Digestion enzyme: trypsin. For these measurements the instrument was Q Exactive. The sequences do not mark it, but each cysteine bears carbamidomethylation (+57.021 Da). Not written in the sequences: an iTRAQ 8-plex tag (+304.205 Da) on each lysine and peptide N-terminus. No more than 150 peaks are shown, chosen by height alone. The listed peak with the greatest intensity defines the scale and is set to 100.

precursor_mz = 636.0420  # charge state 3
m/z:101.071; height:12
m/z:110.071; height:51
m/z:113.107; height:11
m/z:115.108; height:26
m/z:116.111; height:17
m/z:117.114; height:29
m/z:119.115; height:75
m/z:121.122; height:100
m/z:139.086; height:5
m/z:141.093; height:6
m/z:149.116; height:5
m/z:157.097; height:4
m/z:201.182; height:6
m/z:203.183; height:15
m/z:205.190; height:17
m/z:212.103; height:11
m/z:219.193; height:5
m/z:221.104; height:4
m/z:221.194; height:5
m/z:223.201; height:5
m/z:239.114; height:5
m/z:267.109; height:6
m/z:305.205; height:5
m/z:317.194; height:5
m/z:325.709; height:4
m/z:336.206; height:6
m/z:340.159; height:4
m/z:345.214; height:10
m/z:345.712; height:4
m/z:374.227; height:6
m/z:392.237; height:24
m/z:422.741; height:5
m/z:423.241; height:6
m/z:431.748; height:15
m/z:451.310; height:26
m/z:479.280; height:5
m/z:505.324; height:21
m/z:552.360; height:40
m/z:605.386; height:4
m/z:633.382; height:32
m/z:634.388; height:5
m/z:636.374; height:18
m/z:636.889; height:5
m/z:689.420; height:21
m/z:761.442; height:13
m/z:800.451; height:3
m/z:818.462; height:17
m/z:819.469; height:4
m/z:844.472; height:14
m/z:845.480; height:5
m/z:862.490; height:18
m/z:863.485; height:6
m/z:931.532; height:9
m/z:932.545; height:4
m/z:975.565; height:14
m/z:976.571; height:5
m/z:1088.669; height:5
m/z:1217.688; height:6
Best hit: SLQQTILEHTK, firm
PTMs: only the fixed ones
Backbone bonds with an ion: 10 of 10
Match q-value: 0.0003
Protein: Annexin (A0A9E8K439)
Location: 313-323
Taxon: Ctenopharyngodon idella
Observed mass: 1905.104 Da
Residues the ladder does not order: none
Annotated peaks: immonium Q at 101.07, immonium H at 110.07, reporter ion at 113.11, reporter ion at 115.11, reporter ion at 116.11, reporter ion at 117.11, reporter ion at 119.12, reporter ion at 121.12, int HT at 239.11, int EH at 267.11, y3-H2O^2+ at 336.21, y3^2+ at 345.21, y3^2+ M+1 at 345.71, b1 at 392.24, y1 at 451.31, b2 at 505.32, y2 at 552.36, a3 at 605.39, b3 at 633.38, b3 M+1 at 634.39, y3 at 689.42, b4 at 761.44, y4-H2O at 800.45, y4 at 818.46, y4 M+1 at 819.47, b5-H2O at 844.47, b5-H2O M+1 at 845.48, b5 at 862.49, y5 at 931.53, b6 at 975.57, b6 M+1 at 976.57, b7 at 1088.67, b8 at 1217.69